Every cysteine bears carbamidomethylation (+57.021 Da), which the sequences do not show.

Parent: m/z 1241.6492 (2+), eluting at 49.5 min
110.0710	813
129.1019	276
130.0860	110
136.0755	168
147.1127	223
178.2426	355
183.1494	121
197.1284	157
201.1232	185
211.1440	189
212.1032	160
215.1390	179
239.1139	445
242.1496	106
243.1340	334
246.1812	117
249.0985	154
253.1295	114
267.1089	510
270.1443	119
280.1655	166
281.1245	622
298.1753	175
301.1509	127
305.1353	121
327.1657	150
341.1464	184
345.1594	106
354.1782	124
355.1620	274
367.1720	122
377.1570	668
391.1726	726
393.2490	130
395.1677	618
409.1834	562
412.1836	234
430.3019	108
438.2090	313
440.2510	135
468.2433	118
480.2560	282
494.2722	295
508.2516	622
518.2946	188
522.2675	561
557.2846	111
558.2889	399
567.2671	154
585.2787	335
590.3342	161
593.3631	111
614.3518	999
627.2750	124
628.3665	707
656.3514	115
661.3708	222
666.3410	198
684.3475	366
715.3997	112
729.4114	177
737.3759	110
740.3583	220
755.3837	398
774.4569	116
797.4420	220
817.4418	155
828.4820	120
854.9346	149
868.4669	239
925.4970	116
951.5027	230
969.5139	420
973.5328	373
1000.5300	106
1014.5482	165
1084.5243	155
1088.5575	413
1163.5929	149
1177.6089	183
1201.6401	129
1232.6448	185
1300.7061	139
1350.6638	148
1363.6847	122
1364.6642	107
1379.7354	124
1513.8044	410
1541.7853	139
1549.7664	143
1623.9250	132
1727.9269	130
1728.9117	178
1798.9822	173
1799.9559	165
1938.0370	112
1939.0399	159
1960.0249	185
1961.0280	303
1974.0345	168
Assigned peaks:
110.0710  immonium H
129.1019  y1-H2O
130.0860  y1-NH3
147.1127  y1
239.1139  b2
246.1812  y2
301.1509  internal TQA
345.1594  internal LAC
367.1720  b3
412.1836  internal PNAE
430.3019  y4
438.2090  b4
557.2846  a5
567.2671  b5-H2O
585.2787  b5
590.3342  y5
627.2750  internal PNAETN
656.3514  a6
661.3708  y6
666.3410  b6-H2O
684.3475  b6
737.3759  b7-H2O
755.3837  b7
774.4569  y7
854.9346  b16 2+
868.4669  b8
951.5027  b9-H2O
969.5139  b9
1014.5482  y19-NH3 2+
1163.5929  b11-NH3
1232.6448  parent-H2O 2+
1513.8044  y14
1727.9269  y16
1798.9822  y17
Rank 1: HTQAFVALTPNAETNILACLAVK
Estimated probability: 90%
PTMs: only the fixed ones | Monoisotopic mass: 2481.3050 Da | Matched intensity: 32% | Bond coverage: 14 of 22 | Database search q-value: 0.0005 | Order taken from the database: H1-T2, P10-I16, L20-A21
Looks chimeric with: GGSSLNASNAPLIVIDGVALDNTGVK, charge 2, m/z 1241.66; its peaks: y5 518.2946, y8 817.4418, y10 973.5328, y11 1088.5575, y12 1201.6401, y13 1300.7061, y16 1623.9250

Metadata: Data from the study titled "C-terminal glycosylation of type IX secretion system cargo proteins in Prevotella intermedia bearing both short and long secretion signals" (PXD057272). The sample was taken from Prevotella intermedia ATCC 25611 = DSM 20706. The protein sample was treated with trypsin for digestion. The experiment used Orbitrap Fusion Lumos as its mass spectrometer.